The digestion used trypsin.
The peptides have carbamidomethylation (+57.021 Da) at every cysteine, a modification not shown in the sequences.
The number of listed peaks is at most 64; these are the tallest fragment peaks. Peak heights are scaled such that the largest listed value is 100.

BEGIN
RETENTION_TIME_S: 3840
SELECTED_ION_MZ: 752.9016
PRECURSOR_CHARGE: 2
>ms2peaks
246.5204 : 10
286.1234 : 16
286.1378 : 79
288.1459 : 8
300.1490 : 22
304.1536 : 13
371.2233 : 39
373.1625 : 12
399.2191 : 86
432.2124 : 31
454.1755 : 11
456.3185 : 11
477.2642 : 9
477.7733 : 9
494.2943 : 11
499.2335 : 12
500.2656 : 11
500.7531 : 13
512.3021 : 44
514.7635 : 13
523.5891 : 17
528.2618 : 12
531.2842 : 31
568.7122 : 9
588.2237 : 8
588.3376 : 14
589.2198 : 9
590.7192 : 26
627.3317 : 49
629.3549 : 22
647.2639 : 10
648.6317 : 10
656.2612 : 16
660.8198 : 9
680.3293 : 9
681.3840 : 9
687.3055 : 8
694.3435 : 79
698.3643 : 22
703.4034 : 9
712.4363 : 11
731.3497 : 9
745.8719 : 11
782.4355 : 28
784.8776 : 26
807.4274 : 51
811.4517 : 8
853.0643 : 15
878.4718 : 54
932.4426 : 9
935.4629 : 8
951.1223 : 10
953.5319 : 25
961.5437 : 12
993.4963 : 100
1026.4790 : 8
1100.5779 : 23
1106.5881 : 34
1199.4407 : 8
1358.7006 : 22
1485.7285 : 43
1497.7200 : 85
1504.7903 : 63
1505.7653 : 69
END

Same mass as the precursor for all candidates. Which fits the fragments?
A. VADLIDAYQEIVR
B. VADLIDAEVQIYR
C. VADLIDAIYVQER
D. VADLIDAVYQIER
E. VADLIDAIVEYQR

Choice C (VADLIDAIYVQER). A count of matched b and y ions gives 9 for A, 9 for B, 13 for C, 9 for D and 11 for E.

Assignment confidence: secure
Assigned peaks: y2 = 304.15 | y3 = 432.21 | y4 = 531.28 | y5 = 694.34 | y6 = 807.43 | y7 = 878.47 | y8 = 993.50 | y9 = 1106.59 | b3 = 286.14 | b4 = 399.22 | b5 = 512.30 | b6 = 627.33 | b7 = 698.36 | b8 = 811.45 | b5-H2O = 494.29 | a4 = 371.22 | precursor = 1504.79